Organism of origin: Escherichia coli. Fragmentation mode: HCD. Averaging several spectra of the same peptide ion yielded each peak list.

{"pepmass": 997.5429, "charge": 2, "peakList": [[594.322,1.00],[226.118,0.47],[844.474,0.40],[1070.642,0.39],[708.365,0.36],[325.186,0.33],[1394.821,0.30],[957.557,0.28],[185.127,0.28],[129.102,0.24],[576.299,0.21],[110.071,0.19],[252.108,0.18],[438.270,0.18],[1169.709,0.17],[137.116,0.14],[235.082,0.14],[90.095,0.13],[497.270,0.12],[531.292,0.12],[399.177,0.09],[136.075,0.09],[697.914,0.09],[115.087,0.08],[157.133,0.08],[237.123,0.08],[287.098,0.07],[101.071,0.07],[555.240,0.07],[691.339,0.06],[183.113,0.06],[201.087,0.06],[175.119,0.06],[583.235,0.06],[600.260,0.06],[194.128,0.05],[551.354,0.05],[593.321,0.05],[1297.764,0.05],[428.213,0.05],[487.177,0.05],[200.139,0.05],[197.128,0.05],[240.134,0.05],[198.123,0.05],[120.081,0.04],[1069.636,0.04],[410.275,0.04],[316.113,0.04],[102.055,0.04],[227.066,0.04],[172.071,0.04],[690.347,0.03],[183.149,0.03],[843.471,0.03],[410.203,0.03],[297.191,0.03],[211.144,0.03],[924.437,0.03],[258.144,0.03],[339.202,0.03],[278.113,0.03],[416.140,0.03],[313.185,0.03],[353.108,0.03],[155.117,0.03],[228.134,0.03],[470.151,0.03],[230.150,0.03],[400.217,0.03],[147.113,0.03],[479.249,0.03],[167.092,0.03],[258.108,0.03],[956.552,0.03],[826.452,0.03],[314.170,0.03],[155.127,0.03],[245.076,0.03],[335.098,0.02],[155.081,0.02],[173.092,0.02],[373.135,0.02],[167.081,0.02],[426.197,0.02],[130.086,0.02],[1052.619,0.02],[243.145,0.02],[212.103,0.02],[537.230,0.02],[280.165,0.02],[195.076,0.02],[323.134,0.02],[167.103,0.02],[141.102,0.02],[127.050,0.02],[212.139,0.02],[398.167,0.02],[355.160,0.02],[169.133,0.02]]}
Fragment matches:
y2	313.185
y3	400.217
y4	497.270
y5	594.322
y6	708.365
y7	844.474
y8	957.557
y9	1070.642
y10	1169.709
y11	1297.764
y12	1394.821
y12++	697.914
b2	185.127
b3	314.170
b6	600.260
b9	924.437
y6-NH3	691.339
b6-NH3	583.235
a2	157.133
int(GN)	172.071
int(AE-CO)	173.092
int(PQ-CO)	198.123
int(QV-CO)	200.139
int(AE)	201.087
int(NP)	212.103
int(PQ)	226.118
int(ED-H2O)	227.066
int(QV)	228.134
int(ED)	245.076
int(DGN)	287.098
int(AED)	316.113
int(PQV)	325.186
int(AEDG)	373.135
int(PPSQ)	410.203
int(EDGN)	416.140
int(PQVL)	438.270
int(PQVLI)	551.354
Imm-Q	101.071
Imm-E	102.055
Peptide matches:
- IAEDGNPQVLIK[Label:13C(6)15N(2)]NPPSQR[Label:13C(6)15N(4)] - high, 99%
Calculated mass: 1993.0712 Da | Explained intensity: 63% | Cleavages seen: 13 of 17 | Residues whose order the peaks leave open: I1-A2, D4-N6, Q17-R18